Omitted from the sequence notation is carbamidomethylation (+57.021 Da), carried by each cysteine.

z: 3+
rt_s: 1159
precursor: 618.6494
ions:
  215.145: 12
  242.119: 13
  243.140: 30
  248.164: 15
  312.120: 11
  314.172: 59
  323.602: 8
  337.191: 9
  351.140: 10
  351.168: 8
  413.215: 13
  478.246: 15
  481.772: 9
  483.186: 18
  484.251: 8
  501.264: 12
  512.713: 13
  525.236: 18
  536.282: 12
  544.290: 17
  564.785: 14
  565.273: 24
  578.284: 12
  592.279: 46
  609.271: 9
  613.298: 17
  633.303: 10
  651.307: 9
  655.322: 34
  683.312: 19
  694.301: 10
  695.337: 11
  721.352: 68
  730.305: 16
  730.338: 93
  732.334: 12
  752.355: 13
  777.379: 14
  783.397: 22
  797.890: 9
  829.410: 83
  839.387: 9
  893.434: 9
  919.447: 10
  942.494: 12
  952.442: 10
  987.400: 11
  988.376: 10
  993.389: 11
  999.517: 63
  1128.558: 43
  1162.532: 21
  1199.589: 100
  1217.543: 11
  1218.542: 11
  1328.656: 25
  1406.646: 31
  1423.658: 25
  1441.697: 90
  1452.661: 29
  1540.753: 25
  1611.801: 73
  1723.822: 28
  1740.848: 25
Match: IEAVNQAEGIVHDTETK
ID confidence: 0.99
Modified residues: none; Chemical formula: C78H128N22O30; Mass error: +5.2 ppm; Backbone bonds with an ion: 11 of 16; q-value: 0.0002; Precursor neutral mass: 1852.926 Da
Fragment annotation: y2 248.164, b3 314.172, internal AVNQ 413.215, internal HDTE 483.186, y10^2 564.785, y12-18^2 655.322, y13^2 721.352, y6 730.338, y15-17^2 797.890, y7 829.410, y8 942.494, y9 999.517, y10 1128.558, y11 1199.589, y13 1441.697, y14 1540.753, y15 1611.801, y16-17 1723.822, y16 1740.848

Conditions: Cleavage enzyme: trypsin. The mass spectrometer used for acquisition was timsTOF Pro.